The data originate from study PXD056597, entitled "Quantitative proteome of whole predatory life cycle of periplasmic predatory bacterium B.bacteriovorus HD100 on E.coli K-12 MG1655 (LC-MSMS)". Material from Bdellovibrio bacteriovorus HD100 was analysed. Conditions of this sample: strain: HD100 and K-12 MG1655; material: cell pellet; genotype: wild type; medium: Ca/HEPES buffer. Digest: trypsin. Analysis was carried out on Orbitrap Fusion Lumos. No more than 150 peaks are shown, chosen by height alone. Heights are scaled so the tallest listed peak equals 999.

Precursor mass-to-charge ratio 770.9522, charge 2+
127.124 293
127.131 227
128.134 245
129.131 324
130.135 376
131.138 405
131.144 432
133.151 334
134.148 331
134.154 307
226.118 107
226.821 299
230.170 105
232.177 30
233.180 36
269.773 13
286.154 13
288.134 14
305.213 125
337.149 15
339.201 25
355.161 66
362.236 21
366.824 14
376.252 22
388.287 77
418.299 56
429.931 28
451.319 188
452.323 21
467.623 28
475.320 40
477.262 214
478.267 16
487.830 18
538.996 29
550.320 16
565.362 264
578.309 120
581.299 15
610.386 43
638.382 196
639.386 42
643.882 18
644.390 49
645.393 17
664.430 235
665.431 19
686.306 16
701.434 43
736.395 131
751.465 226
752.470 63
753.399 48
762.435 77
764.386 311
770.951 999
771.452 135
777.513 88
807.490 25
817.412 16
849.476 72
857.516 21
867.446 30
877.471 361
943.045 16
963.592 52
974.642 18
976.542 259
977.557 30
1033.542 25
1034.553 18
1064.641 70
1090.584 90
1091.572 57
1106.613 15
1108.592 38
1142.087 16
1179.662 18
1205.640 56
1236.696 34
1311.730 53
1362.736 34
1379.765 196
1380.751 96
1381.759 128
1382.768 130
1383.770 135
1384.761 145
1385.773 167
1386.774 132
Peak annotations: {"127.124": "reporter", "127.131": "reporter", "128.134": "reporter", "129.131": "reporter", "130.135": "reporter", "131.138": "reporter", "131.144": "reporter", "133.151": "reporter", "134.148": "reporter", "134.154": "reporter", "288.134": "internal TW", "305.213": "cleaved tag", "362.236": "b(1)", "451.319": "y(1)", "452.323": "y(1) isotope", "477.262": "b(2)", "478.267": "b(2) isotope", "550.320": "a(3)", "565.362": "y(2)", "578.309": "b(3)", "664.430": "y(3)", "665.431": "y(3) isotope", "736.395": "a(4)", "762.435": "precursor-NH3++", "764.386": "b(4)", "770.951": "precursor++", "771.452": "precursor++ isotope", "777.513": "y(4)", "849.476": "a(5)", "877.471": "b(5)", "963.592": "y(5)", "976.542": "b(6)", "1064.641": "y(6)", "1090.584": "b(7)", "1179.662": "y(7)"}
Peptide: [TMTpro]-GDTWIVNK[TMTpro]
Reliability: secure, 99%
Mods: a TMTpro tag on the N-terminus and a TMTpro tag on K8; Formula: C58[13C]14H115N13[15N]4O19; Error: -0.5 ppm; Bonds covered: 7 of 7; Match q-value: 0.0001; Protein: Uncharacterized protein (Bd3023, Q6MIX2); Protein positions: 77-84; Organism: Bdellovibrio bacteriovorus